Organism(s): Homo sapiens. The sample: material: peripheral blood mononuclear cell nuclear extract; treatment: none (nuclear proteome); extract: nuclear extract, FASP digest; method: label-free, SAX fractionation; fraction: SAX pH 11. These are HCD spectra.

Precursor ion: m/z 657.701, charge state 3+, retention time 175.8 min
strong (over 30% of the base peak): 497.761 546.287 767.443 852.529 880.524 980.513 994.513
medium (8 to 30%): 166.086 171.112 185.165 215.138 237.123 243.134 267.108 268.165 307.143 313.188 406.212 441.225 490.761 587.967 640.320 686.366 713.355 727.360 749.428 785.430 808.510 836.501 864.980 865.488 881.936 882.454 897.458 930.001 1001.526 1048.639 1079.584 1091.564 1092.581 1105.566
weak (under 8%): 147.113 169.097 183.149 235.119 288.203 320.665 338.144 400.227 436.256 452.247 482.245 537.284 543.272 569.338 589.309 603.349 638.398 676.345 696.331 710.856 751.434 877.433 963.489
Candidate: LEGLRPTIPPGISPHVC(+57.02)K
How sure: high
Mods: carbamidomethylation on C17 | Formula: C88H147N25O24S | Monoisotopic mass: 1970.0772 Da | Explained intensity: 59% | From protein: Scaffold protein ILK (ILK, Q13418) | Protein positions: 406-423 | Organism: Homo sapiens | Observed mass: 1970.081 Da | Residues the ladder does not order: L1-E2, G3-R5, P6-T7, G11-I12
Peak annotations: 546.287 -> y10^2, 880.524 -> b8, 852.529 -> a8, 994.513 -> y9, 497.761 -> y9^2, 767.443 -> b7, 307.143 -> y2, 640.320 -> y5, 897.458 -> y8, 268.165 -> PGI internal, 727.360 -> y6, 215.138 -> a2, 865.488 -> y16^2 M+1, 406.212 -> y3, 1091.564 -> y10, 171.112 -> GL internal, 749.428 -> b7-18, 864.980 -> y16^2, 243.134 -> b2, 589.309 -> PGISPH internal, 147.113 -> y1, 452.247 -> PPGIS internal, 537.284 -> y10-18^2, 569.338 -> b5, 320.665 -> y5^2, 235.119 -> PH internal, 543.272 -> y4